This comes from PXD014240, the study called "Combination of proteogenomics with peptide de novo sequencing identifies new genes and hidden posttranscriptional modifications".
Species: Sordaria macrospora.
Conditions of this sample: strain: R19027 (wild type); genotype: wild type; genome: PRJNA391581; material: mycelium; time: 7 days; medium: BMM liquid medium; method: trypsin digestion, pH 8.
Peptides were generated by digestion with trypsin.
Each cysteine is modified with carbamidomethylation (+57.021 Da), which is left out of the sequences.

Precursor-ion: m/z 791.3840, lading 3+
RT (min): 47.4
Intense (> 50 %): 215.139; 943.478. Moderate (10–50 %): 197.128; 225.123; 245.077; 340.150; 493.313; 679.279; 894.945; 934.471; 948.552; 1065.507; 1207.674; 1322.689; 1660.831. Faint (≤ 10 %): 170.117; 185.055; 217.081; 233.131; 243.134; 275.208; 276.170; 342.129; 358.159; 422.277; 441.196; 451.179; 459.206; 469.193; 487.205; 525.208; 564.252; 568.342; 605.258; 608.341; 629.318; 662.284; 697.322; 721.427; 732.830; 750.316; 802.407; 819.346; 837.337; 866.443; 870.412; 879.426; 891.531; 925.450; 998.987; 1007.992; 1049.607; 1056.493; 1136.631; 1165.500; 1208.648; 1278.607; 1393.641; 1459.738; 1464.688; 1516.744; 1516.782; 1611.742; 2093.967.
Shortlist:
1. EIDEPGAGSGHDASTGGLLDAFKK (99%)
Calculated monoisotopic mass: 2371.1292 Da | Precursor error: +0.4 ppm | Intensity explained: 78% | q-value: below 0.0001 | From protein: Glucose-6-phosphate isomerase (SMACR_00816, A0A8S9A3C7) | Species: Sordaria macrospora | Order not shown by the fragments: E1-I2, G17-L18
Peak assignments:
275.21	y2 +KK
422.28	y3 +F
493.31	y4 +A
608.34	y5 +D
721.43	y6 +L
891.53	y8 +GL
948.55	y9 +G
1049.61	y10 +T
1136.63	y11 +S
1207.67	y12 +A
1322.69	y13 +D
1459.74	y14 +H
1516.78	y15 +G
802.41	y16^2 +S
1660.83	y17 +G
866.44	y18^2 +A
894.95	y19^2 +G
943.48	y20^2 +P
1007.99	y21^2 +E
1065.51	y22^2 +D
243.13	b2 +EI
358.16	b3 +D
487.21	b4 +E
662.28	b14^2
934.47	y20-H2O^2
998.99	y21-H2O^2
1056.49	y22-H2O^2
225.12	b2-H2O
340.15	b3-H2O
469.19	b4-H2O
215.14	a2
459.21	a4
217.08	int DE-CO
245.08	int DE
276.17	int FK
342.13	int DEP